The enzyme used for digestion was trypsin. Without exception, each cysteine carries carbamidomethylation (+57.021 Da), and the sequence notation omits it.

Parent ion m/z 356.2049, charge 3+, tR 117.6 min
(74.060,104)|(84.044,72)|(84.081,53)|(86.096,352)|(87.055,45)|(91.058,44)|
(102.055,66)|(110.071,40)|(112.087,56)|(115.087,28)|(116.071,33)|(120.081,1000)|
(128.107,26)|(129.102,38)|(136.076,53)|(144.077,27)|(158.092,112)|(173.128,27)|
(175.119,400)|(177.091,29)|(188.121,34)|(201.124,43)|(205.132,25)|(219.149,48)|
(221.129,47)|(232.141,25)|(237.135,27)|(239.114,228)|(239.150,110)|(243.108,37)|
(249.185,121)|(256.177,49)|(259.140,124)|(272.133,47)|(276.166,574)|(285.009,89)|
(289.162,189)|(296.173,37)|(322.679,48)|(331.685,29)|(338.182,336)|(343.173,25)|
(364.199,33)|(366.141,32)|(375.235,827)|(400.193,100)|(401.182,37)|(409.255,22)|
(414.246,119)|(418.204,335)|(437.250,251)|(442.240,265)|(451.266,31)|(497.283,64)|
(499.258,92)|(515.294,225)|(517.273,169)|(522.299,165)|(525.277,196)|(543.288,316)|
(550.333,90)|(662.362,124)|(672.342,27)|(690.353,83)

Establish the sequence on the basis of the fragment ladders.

The precursor is at m/z 356.2049, its charge is 3+, and its neutral mass is 1065.593 Da.

y ladder (C-terminus first), start = water + proton (19.018):
y1 175.119: +156.101 = R
y2 289.162: +114.043 = N
y3 418.204: +129.042 = E
y4 517.273: +99.069 = V
Between the last y ion and the whole peptide (MH+): 549.33 = unidentified residues

b ions, from the N-terminus, starting at a proton (1.007):
b2 239.114: +238.107 = a mass that would fit H + T
b3 338.182: +99.068 = V
b4 437.250: +99.068 = V
b5 550.333: +113.083 = L/I

Together the steps give {238.107}VVLVENR, with each open stretch written as its mass. Read L as L or I.

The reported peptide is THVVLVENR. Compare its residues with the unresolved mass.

The gap of 238.107 is TH, calculated 238.107.
The whole peptide comes to 1065.593 Da, against 1065.593 measured.

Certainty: 99%
Interpreted peaks: a1 at 74.060 | immonium E-H2O at 84.044 | immonium L/I at 86.096 | immonium N at 87.055 | immonium E at 102.055 | immonium H at 110.071 | immonium R-NH3 at 112.087 | y1-NH3 at 158.092 | y1 at 175.119 | b2 at 239.114 | y4^2 at 259.140 | y2-NH3 at 272.133 | y2 at 289.162 | b3 at 338.182 | y3-H2O at 400.193 | y3-NH3 at 401.182 | a4 at 409.255 | y3 at 418.204 | b4 at 437.250 | y4-H2O at 499.258 | y4 at 517.273 | b5 at 550.333